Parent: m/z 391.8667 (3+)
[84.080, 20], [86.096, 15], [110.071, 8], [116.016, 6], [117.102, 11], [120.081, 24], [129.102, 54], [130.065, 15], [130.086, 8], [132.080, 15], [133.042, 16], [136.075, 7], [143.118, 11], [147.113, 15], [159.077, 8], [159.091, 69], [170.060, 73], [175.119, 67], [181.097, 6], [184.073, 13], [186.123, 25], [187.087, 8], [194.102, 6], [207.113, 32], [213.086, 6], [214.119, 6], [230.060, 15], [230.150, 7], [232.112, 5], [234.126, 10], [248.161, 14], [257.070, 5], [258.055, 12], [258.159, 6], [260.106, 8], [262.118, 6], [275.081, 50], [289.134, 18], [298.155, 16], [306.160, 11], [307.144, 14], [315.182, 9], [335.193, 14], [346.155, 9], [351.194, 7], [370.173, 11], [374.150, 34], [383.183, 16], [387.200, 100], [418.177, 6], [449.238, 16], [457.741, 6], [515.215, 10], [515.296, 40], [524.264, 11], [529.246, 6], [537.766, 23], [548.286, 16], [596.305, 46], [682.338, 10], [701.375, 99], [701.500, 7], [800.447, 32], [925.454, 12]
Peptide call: VC(+57.02)NVWKPDR (confidence 99%)
Mods: carbamidomethylation on C2
Monoisotopic mass: 1172.5761 Da
Precursor mass error: +1.9 ppm
Matched intensity: 52%
Cleavages seen: 7 of 8
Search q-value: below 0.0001
From protein: Palmitoyltransferase (TGME49_278850, A0A125YWM0)
Location: 168-176
Order not fixed by the main ion series: P7-D8
Fragment assignments: 84.080 = imm. K-17; 133.042 = imm. C(cam); 159.091 = imm. W; 175.119 = y1; 186.123 = int(NV-28); 194.102 = y3^2; 213.086 = int(PD); 214.119 = int(NV); 232.112 = a2; 260.106 = b2; 275.081 = int(C(+57.02)N); 315.182 = int(WK); 346.155 = a3; 351.194 = y5^2; 370.173 = y3-17; 374.150 = b3; 387.200 = y3; 449.238 = y7-17^2; 457.741 = y7^2; 515.296 = y4; 529.246 = y8-17^2; 537.766 = y8^2; 701.375 = y5; 800.447 = y6

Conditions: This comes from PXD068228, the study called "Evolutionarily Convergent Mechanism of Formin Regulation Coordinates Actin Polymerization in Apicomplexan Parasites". The sample comes from Toxoplasma gondii ME49. Bead-bound proteins boiled in reducing buffer, partly separated on 12% Bis-Tris gel, Coomassie-stained, excised, reduced, alkylated, trypsin-digested in gel; 2 h C18 nanoLC on Orbitrap Eclipse, data-dependent HCD MS2. Recorded for this sample: strain: ME49; extract: in-gel tryptic digest. Digestion of the proteins employed trypsin. MS/MS acquired on Orbitrap Eclipse.